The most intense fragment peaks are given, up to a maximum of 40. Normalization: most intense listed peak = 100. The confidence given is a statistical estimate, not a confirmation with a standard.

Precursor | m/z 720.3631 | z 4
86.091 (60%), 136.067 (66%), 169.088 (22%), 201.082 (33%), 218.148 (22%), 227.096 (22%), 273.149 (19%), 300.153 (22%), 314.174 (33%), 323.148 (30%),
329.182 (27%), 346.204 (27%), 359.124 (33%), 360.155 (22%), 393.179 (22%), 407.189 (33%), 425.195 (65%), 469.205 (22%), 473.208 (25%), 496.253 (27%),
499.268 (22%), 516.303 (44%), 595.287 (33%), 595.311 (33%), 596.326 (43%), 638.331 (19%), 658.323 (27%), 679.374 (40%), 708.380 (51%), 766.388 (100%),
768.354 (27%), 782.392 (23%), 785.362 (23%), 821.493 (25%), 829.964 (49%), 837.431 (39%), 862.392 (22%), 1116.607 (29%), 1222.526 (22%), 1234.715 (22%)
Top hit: EAILNDEIYC(cam)PPETAVLLASYAVQAK
Assignment confidence: 60%
Measured neutral mass: 2877.423 Da
Assignments: 201.082 is b2 | 218.148 is y2 | 314.174 is b3 | 329.182 is y3-NH3 | 346.204 is y3 | 516.303 is y5 | 679.374 is y6 | 766.388 is y7 | 768.354 is b7-NH3 | 785.362 is b7 | 837.431 is y8

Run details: Species of origin: Homo sapiens. The sample: strain: 201B7 induced pluripotent stem cell line (passage 32); material: cell lysate tryptic digest. enzyme=trypsin. Instrument used: TripleTOF 5600.